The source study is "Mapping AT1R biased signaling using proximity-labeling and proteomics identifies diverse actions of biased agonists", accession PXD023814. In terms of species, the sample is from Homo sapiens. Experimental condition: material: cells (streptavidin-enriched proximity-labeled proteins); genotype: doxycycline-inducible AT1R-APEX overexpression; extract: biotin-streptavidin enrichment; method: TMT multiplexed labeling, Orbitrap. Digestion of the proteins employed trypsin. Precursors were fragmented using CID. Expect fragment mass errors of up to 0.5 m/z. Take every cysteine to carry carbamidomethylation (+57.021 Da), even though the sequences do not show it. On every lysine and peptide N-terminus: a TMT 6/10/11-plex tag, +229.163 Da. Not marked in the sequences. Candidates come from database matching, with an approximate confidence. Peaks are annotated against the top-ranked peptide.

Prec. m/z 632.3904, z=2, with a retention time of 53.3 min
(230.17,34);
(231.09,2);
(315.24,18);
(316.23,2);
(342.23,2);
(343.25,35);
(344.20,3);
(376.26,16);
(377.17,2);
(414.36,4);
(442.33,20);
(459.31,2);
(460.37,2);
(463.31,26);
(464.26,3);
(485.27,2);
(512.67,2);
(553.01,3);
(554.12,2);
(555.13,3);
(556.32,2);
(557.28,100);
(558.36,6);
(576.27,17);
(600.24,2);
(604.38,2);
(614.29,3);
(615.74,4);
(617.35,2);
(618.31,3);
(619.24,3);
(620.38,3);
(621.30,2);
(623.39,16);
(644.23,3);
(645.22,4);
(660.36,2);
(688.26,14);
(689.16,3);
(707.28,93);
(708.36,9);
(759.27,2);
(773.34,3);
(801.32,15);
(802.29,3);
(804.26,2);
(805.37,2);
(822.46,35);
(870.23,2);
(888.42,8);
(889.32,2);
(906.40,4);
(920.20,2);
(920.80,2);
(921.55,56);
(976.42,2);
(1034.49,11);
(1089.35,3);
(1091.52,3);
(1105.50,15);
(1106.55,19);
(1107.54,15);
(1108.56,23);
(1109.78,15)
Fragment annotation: 376.26 -> y1 +K, 463.31 -> y2 +S, 576.27 -> y3 +L, 707.28 -> y4 +M, 822.46 -> y5 +D, 921.55 -> y6 +V, 343.25 -> b1 +I, 442.33 -> b2 +V, 557.28 -> b3 +D, 688.26 -> b4 +M, 801.32 -> b5 +L, 888.42 -> b6 +S, 315.24 -> a1, 414.36 -> a2, 660.36 -> a4, 773.34 -> a5, 623.39 -> precursor-H2O^2+, 377.17 -> y1 M+1, 464.26 -> y2 M+1, 689.16 -> b4 M+1, 708.36 -> y4 M+1, 802.29 -> b5 M+1, 889.32 -> b6 M+1
Proposed peptide: IVDMLSK [secure]
Formula: C51[13C]8H104N10[15N]2O15S
Monoisotopic mass: 1262.7674 Da
Precursor error: -0.9 ppm
Matched intensity: 70%
Species: Homo sapiens
Neutral mass: 1262.766 Da
Specificity: one end was not made by the enzyme
Stretches of unproven order: none